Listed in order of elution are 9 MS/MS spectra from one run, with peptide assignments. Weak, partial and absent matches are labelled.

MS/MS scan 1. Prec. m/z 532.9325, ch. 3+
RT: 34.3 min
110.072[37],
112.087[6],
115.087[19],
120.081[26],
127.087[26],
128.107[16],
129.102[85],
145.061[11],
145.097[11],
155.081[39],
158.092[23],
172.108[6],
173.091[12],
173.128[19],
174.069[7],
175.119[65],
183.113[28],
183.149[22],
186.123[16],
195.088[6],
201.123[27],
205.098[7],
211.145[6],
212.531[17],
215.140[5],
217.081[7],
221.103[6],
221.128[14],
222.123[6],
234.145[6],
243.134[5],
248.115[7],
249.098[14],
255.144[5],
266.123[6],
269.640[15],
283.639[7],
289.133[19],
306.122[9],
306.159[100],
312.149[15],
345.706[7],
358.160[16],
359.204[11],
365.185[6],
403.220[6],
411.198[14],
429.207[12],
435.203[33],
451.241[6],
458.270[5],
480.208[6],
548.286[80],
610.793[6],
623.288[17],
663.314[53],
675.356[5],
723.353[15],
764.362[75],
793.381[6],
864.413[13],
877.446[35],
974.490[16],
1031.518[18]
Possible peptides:
1. DGKQHGPLTDVE[Methyl]MR | 55%
2. DGKQHGPLTD[Methyl]VEMR | 10%
Localization is not certain.
Peaks accounted for for the first candidate:
y1	175.119
y2	306.159
y4	548.286
y5	663.314
y6	764.362
y7	877.446
y8	974.490
y9	1031.518
b4	429.207
b5²⁺	283.639
b6	623.288
b6²⁺	312.149
y1-NH3	158.092
y2-NH3	289.133
b4-H2O	411.198
a2	145.061
GP-CO internal	127.087
GP internal	155.081
PL-CO internal	183.149
GK internal	186.123
HG internal	195.088
PL internal	211.145
LT internal	215.140
TD internal	217.081
VE[Methyl] internal	243.134
QH internal	266.123
DVE[Methyl] internal	358.160
GKQH internal	451.241
immonium H	110.072
immonium R-NH3	112.087

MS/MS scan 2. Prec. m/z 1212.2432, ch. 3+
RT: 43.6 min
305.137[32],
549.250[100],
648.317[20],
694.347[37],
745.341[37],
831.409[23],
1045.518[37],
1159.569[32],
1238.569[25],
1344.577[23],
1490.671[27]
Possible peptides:
1. GVSGE[Methyl]IHHVDSGYHIQGMKNEDAPDISVVKSDEA | 35%
Peaks accounted for:
y5	549.250
y6	648.317
y11	1159.569
b7	694.347
b8	831.409
b10	1045.518
b14²⁺	745.341
b23²⁺	1238.569

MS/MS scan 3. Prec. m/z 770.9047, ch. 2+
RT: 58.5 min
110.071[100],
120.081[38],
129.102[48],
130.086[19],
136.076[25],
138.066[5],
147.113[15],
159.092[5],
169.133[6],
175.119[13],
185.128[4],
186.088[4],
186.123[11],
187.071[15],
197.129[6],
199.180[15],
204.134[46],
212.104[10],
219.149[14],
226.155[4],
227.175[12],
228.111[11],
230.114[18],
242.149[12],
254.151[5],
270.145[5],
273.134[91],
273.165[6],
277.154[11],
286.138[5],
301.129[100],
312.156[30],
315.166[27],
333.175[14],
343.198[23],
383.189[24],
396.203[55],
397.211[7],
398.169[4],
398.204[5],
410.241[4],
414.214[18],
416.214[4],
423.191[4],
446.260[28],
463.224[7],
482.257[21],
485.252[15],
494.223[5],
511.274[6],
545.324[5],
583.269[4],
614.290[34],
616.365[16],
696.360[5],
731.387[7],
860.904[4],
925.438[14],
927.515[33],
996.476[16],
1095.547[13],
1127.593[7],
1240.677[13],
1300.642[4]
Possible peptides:
1. HYLAEPVDAALE[Methyl]AK | 85%
Elemental formula: C70H109N17O22
Share of listed intensity explained: 64%
Cleavages seen: 8 of 13
Order taken from the database: H1-Y2, P6-V7, A10-A13
Peaks accounted for:
y1	147.113
y5	545.324
y6	616.365
y7	731.387
y9	927.515
y11	1127.593
y12	1240.677
b2	301.129
b3	414.214
b4	485.252
b5	614.290
b8	925.438
b8²⁺	463.224
b9	996.476
y1-H2O	129.102
y1-NH3	130.086
y3-H2O	343.198
b3-H2O	396.203
a2	273.134
PV-CO internal	169.133
LA internal	185.128
DA internal	187.071
PV internal	197.129
YL internal	277.154
VDA internal	286.138
PVD internal	312.156
immonium H	110.071
immonium Y	136.076

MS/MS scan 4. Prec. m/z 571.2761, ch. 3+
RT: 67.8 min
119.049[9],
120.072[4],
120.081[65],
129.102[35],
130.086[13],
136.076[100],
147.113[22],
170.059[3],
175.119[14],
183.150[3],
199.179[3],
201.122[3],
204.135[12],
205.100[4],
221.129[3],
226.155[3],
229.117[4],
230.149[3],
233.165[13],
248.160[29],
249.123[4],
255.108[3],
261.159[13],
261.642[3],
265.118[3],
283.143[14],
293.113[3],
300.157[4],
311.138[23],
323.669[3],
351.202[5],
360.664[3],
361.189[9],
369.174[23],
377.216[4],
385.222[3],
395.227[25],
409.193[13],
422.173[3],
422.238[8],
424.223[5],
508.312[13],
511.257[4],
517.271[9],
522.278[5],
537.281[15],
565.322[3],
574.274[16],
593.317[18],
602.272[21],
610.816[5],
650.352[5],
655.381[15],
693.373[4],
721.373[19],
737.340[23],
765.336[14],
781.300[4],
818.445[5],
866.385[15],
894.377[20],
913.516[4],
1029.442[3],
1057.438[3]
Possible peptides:
1. LDRGC[Carbamidomethyl]YEYFLFTK | 99%
Elemental formula: C80H114N18O22S
Share of listed intensity explained: 70%
Cleavages seen: 10 of 12
Cleavage: one end was not made by the enzyme
Order taken from the database: L1-D2, G4-C5
Peaks accounted for:
y1	147.113
y2	248.160
y3	395.227
y4	508.312
y5	655.381
y6	818.445
b2	229.117
b3	385.222
b5	602.272
b6	765.336
b7	894.377
b8	1057.438
y1-H2O	129.102
y1-NH3	130.086
y2-H2O	230.149
y3-H2O	377.216
a2	201.122
a5	574.274
a6	737.340
a7	866.385
a8	1029.442
FT-CO internal	221.129
FL-CO internal	233.165
FT internal	249.123
FL internal	261.159
YE-CO internal	265.118
YF-CO internal	283.143
YE internal	293.113
YF internal	311.138
YFL internal	424.223
immonium F	120.081
immonium Y	136.076

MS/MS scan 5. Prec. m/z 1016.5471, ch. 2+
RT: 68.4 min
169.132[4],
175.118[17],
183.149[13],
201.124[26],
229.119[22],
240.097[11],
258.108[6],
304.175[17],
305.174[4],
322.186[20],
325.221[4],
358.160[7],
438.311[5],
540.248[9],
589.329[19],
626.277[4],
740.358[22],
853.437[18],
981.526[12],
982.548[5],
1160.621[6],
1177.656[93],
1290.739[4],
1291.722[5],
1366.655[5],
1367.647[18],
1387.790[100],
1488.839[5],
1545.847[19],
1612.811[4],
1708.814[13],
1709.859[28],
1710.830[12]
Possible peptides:
1. DLEQGTPIPVKITVYSDR via the M+1 peak | 99%
Elemental formula: C90H147N23O30
Share of listed intensity explained: 72%
Cleavages seen: 11 of 17
Order taken from the database: D1-L2, P9-V10, T13-D17
Peaks accounted for:
y1	175.118
y6	740.358
y7	853.437
y8	981.526
y10	1177.656
y10²⁺	589.329
y11	1290.739
y12	1387.790
y13	1488.839
y14	1545.847
b2	229.119
b3	358.160
b12	1291.722
b6-H2O	626.277
b11-H2O	1160.621
a2	201.124
EQ-H2O internal	240.097
EQ internal	258.108
PVK internal	325.221

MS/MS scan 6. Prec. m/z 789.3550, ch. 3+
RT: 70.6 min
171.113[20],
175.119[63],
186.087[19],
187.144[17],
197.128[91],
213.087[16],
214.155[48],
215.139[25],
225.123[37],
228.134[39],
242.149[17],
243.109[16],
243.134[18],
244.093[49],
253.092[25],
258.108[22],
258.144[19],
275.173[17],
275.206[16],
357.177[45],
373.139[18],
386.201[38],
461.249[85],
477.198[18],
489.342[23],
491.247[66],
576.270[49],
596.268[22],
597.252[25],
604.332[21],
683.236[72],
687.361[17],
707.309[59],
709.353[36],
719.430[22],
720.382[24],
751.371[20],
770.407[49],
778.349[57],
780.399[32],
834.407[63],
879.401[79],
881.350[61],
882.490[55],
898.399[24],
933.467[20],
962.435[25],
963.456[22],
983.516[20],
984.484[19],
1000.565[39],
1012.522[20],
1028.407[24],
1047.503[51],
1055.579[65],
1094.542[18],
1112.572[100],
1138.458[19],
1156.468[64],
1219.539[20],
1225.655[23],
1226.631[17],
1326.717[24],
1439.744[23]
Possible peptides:
1. GLLEN[Deamidated]SASFYGSQMTAMDNATR via the M+1 peak | 70%
2. GLLENSASFYGSQ[Deamidated]MTAMDNATR via the M+1 peak | 15%
Peaks accounted for for the first candidate:
y1	175.119
y4	461.249
y5	576.270
y6	707.309
y7	778.349
y8	879.401
b2	171.113

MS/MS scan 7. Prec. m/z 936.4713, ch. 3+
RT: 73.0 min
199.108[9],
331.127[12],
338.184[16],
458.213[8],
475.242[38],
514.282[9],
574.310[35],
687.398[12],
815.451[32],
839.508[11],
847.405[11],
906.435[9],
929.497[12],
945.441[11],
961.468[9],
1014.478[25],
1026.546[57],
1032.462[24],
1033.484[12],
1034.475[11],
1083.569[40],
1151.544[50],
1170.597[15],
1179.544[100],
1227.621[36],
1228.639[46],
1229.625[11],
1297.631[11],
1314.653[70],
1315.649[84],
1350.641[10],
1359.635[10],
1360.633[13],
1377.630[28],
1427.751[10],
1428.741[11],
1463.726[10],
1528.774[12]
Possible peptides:
1. DTNMLRDVSFPTISGSGPNGAIVHYR via the M+3 peak | 99%
Elemental formula: C121H190N36O39S
Share of listed intensity explained: 88%
Cleavages seen: 18 of 25
Order taken from the database: D1-N3, M4-V8, G20-A21
Peaks accounted for:
y2	338.184
y3	475.242
y4	574.310
y5	687.398
y7	815.451
y8	929.497
y9	1026.546
y10	1083.569
y11	1170.597
y12	1227.621
y13	1314.653
y14	1427.751
y15	1528.774
b3	331.127
b8	945.441
b9	1032.462
b10	1179.544
b12	1377.630
b25²⁺	1315.649
y3-NH3	458.213
y13-NH3	1297.631
y23-H2O²⁺	1228.639
b9-H2O	1014.478
b12-H2O	1359.635
b12-NH3	1360.633
a10	1151.544
PT internal	199.108

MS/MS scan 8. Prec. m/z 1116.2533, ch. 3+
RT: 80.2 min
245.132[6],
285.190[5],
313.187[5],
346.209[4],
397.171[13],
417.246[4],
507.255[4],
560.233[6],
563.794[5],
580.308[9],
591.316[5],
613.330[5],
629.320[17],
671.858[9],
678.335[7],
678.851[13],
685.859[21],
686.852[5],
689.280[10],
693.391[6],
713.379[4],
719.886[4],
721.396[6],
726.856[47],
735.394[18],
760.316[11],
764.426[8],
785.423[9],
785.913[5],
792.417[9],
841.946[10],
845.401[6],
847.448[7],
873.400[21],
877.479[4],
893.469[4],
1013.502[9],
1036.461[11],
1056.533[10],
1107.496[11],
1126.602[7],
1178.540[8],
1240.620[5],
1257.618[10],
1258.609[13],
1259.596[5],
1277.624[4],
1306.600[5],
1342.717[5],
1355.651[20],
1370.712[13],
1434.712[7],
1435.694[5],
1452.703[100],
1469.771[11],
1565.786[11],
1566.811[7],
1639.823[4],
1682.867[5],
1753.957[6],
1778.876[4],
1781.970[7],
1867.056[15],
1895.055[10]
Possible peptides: unassigned

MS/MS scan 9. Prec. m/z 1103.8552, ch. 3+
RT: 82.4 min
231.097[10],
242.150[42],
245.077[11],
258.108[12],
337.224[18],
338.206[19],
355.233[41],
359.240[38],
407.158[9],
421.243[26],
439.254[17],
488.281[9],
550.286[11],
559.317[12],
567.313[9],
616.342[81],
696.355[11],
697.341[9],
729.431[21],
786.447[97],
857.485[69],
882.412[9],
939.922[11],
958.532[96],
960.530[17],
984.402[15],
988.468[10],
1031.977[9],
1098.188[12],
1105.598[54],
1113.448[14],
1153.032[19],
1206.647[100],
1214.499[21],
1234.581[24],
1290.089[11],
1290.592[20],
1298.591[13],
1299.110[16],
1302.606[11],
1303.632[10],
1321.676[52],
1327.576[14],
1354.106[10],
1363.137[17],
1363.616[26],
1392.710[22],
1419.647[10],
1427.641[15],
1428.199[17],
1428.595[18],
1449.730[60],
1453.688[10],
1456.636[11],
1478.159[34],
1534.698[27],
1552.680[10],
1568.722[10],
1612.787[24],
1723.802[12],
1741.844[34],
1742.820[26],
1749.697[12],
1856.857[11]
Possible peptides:
1. QLLTEEQYNQAIDEYGADTFTAGIGAEAIR + a sodium ion in place of a proton (+21.982 Da) (site open) | 90%
Peaks accounted for:
y3	359.240
y4	488.281
y5	559.317
y6	616.342
y7	729.431
y8	786.447
y9	857.485
y10	958.532
y11	1105.598
y12	1206.647
y13	1321.676
y14	1392.710
y15	1449.730
y16	1612.787
y17	1741.844
y18²⁺	939.922
y20²⁺	1031.977
y22²⁺	1153.032
y23²⁺	1234.581
y24²⁺	1298.591
y25²⁺	1363.137
y26²⁺	1427.641
y27²⁺	1478.159
y28²⁺	1534.698
b2	242.150
b3	355.233
b13	1568.722
y17-H2O	1723.802
y24-NH3²⁺	1290.089
y25-H2O²⁺	1354.106
b3-H2O	337.224
b3-NH3	338.206
b4-NH3	439.254
b5-H2O	567.313
b6-H2O	696.355
b6-NH3	697.341
b8-NH3	988.468
precursor-NH3³⁺	1098.188
TE internal	231.097
EQ internal	258.108
YGAD internal	407.158
y24-NH3²⁺ 13C	1290.592

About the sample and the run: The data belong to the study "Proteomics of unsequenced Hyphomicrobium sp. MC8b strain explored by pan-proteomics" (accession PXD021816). The sample comes from Hyphomicrobium sp. MC8b. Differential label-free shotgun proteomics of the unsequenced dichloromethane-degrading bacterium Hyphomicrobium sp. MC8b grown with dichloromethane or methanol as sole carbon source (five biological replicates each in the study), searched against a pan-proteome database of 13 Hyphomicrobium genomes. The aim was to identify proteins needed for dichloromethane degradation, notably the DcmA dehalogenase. Recorded for this sample: strain: MC8b; material: cells; medium: mineral minimal medium; time: exponential phase; genome: PRJEB40967. The peptides come from proteins digested with trypsin. The measurements were made on Q Exactive HF.